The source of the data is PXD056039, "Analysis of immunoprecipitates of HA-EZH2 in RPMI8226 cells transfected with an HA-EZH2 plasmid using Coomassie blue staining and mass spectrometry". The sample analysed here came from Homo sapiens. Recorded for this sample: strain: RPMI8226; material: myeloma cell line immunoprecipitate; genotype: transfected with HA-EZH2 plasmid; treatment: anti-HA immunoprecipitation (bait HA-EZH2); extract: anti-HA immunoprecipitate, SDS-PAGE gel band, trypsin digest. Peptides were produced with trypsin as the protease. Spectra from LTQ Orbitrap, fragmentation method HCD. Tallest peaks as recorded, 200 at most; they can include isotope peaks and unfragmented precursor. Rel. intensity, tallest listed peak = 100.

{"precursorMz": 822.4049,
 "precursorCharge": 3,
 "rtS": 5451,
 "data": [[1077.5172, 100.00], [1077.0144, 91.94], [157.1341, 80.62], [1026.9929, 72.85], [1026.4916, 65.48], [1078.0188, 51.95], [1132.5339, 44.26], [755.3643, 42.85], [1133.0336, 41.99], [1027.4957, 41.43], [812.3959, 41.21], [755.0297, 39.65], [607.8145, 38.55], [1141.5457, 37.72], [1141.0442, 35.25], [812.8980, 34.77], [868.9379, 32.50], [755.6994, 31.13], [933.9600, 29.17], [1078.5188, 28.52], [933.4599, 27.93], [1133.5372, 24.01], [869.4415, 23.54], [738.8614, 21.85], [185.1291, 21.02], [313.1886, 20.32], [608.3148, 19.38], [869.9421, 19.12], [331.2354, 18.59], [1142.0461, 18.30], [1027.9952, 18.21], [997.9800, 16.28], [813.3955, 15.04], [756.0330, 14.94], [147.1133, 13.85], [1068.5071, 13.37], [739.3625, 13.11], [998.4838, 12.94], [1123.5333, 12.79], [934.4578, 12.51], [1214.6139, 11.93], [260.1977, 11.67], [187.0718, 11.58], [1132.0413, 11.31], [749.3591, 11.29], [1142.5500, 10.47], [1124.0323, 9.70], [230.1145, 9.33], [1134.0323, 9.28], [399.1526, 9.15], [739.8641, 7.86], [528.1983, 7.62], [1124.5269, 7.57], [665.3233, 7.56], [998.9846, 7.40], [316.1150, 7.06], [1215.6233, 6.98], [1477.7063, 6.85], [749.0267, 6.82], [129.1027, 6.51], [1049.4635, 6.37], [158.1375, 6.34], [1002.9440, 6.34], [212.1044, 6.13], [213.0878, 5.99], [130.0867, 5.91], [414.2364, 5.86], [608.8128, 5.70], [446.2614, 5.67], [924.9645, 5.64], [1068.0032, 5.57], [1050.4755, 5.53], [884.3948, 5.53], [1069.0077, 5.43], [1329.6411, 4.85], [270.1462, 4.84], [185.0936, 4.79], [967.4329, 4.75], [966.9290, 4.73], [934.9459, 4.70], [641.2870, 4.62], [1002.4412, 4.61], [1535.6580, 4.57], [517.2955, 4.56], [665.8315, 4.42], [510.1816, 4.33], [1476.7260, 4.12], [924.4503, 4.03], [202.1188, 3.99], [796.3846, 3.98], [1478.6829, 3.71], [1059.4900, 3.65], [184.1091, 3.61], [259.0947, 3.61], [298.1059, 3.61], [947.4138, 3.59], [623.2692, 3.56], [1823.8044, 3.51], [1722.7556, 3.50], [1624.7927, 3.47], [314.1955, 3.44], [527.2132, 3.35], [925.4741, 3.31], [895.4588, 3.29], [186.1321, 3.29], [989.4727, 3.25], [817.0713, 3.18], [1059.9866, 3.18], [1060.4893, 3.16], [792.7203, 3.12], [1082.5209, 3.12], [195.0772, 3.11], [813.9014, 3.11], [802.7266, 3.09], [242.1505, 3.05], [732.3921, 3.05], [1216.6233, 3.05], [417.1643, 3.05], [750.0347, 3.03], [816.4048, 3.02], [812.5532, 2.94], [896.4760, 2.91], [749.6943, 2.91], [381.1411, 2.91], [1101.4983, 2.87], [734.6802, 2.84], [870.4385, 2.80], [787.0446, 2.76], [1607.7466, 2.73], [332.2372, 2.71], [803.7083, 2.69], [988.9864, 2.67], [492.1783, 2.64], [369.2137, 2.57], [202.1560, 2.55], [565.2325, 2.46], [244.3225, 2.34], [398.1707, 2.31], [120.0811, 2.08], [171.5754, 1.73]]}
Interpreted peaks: 147.1133 -> y1 +K; 260.1977 -> y2 +L; 331.2354 -> y3 +A; 446.2614 -> y4 +D; 517.2955 -> y5 +A; 732.3921 -> y7 +SQ; 895.4588 -> y8 +Y; 1214.6139 -> y10 +YR; 607.8145 -> y10++; 1329.6411 -> y11 +D; 665.3233 -> y11++; 1476.7260 -> y12 +F; 738.8614 -> y12++; 812.3959 -> y13++ +F; 868.9379 -> y14++ +L; 933.4599 -> y15++ +E; 997.9800 -> y16++ +E; 1026.4916 -> y17++ +G; 1077.0144 -> y18++ +T; 1141.0442 -> y19++ +Q; 185.1291 -> b2 +AI; 313.1886 -> b3 +Q; 414.2364 -> b4 +T; 1068.0032 -> b18++; 129.1027 -> y1-H2O; 130.0867 -> y1-NH3; 924.4503 -> y15-H2O++; 989.4727 -> y16-NH3++; 1068.5071 -> y18-NH3++; 1132.0413 -> y19-H2O++; 1132.5339 -> y19-NH3++; 1059.4900 -> b18-NH3++; 157.1341 -> a2; 816.4048 -> parent-H2O+++; 187.0718 -> int GE; 202.1188 -> int QT-CO; 212.1044 -> int QT-H2O; 230.1145 -> int QT; 242.1505 -> int IQ; 259.0947 -> int EE; 298.1059 -> int GEE-H2O; 316.1150 -> int GEE; 417.1643 -> int TGEE; 120.0811 -> imm. F; 158.1375 -> a2 isotope; 186.1321 -> b2 isotope; 314.1955 -> b3 isotope; 332.2372 -> y3 isotope; 608.3148 -> y10++ isotope; 608.8128 -> y10++ 2nd isotope; 739.3625 -> y12++ isotope; 739.8641 -> y12++ 2nd isotope; 812.8980 -> y13++ isotope; 813.3955 -> y13++ 2nd isotope; 813.9014 -> y13++ 3rd isotope; 869.4415 -> y14++ isotope; 869.9421 -> y14++ 2nd isotope; 870.4385 -> y14++ 3rd isotope; 933.9600 -> y15++ isotope; 934.4578 -> y15++ 2nd isotope; 998.4838 -> y16++ isotope; 998.9846 -> y16++ 2nd isotope; 1026.9929 -> y17++ isotope; 1027.4957 -> y17++ 2nd isotope; 1027.9952 -> y17++ 3rd isotope; 1059.9866 -> b18-NH3++ isotope; 1060.4893 -> b18-NH3++ 2nd isotope; 1069.0077 -> y18-NH3++ isotope; 1077.5172 -> y18++ isotope; 1078.0188 -> y18++ 2nd isotope; 1078.5188 -> y18++ 3rd isotope; 1133.0336 -> y19-NH3++ isotope; 1133.5372 -> y19-NH3++ 2nd isotope; 1134.0323 -> y19-NH3++ 3rd isotope; 1141.5457 -> y19++ isotope; 1142.0461 -> y19++ 2nd isotope; 1142.5500 -> y19++ 3rd isotope; 1215.6233 -> y10 isotope; 1216.6233 -> y10 2nd isotope
Top candidate: AIQTGEELFFDYRYSQADALK
Reliability: 99%
Modifications: none
Molecular formula: C112H165N27O36
Precursor error: +0.7 ppm
Intensity explained: 79%
Bond coverage: 17 of 20
Protein's organism: Homo sapiens
Measured neutral mass: 2464.193 Da
Residues the ladder does not order: A1-I2, Y12-R13, S15-Q16